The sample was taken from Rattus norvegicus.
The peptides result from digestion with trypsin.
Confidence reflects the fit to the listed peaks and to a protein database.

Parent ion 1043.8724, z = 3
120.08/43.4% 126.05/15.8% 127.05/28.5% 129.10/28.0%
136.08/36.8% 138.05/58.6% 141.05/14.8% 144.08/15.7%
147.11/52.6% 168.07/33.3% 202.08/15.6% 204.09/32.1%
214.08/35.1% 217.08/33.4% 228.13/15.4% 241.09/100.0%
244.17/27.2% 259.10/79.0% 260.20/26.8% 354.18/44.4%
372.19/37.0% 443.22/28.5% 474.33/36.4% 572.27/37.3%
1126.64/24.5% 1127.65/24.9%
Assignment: [Carbamidomethyl]-NSIAELNSNINSVSETSSVTFQYLTLLK
Posterior probability: 40%
Precursor neutral mass: 3128.595 Da
Fragment matches:
- immonium F, 120.08
- y1-H2O, 129.10
- immonium Y, 136.08
- a1, 144.08
- y1, 147.11
- internal-NS, 202.08
- internal-SE, 217.08
- internal-LN, 228.13
- b2-H2O, 241.09
- b2, 259.10
- y2, 260.20
- b3-H2O, 354.18
- b3, 372.19
- b4, 443.22
- y4, 474.33
- b5, 572.27
- y9, 1126.64
- y9 iso1, 1127.65